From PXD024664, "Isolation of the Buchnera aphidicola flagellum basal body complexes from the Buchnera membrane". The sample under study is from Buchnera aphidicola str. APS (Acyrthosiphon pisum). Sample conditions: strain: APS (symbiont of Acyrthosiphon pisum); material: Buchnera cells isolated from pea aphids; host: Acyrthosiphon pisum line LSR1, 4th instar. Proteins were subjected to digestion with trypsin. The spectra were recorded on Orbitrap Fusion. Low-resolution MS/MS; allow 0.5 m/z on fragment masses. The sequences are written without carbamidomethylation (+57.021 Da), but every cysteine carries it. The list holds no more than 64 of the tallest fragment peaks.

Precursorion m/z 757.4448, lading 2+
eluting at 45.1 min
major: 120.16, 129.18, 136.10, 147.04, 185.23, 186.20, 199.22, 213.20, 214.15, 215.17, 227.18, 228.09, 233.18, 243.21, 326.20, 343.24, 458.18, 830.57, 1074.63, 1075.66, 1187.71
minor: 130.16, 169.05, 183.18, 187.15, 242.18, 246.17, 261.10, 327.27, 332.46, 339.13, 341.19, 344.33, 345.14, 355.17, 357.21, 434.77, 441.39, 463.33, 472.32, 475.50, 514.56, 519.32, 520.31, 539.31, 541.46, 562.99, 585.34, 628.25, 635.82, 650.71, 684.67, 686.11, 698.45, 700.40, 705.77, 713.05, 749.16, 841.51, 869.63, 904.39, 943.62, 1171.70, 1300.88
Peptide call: NVEDIIKETLIVK (prob. 99%)
Matched intensity: 24% | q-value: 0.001 | Protein: Sulfate adenylyltransferase subunit 2 (cysD, P57499) | Protein positions: 264-276 | Observed mass: 1512.875 Da | Order taken from the database: K7-I11
Peak annotations: y1-H2O 129.18, y1 147.04, a2 186.20, y2 246.17, b3-NH3 326.20, y3-H2O 341.19, b3 343.24, b4 458.18, y4 or y8++ 472.32, y12++ 700.40, y7 830.57, y8 943.62, y10 1171.70, y11 1300.88